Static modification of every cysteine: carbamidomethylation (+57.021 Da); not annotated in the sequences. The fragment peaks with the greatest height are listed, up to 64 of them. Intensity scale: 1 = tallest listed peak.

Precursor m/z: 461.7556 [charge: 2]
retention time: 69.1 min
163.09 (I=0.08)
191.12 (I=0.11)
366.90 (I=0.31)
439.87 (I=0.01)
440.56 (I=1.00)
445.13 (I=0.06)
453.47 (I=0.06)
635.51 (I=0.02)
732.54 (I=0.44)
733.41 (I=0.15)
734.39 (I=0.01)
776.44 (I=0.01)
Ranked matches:
1) [Carbamyl]-FPFELVK 0.60
2) [Carbamyl]-FPFEIVK 0.25
Peak labels, assuming the first: 732.54 [y6], 366.90 [y6++], 733.41 [y6 isotope], 191.12 [b1], 163.09 [a1], 776.44 [b6]

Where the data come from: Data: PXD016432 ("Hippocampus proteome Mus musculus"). Species sampled: Mus musculus. Digestion enzyme: trypsin. These are CID spectra acquired on Orbitrap Fusion ETD. MS2 resolution: low (0.5 m/z tolerance).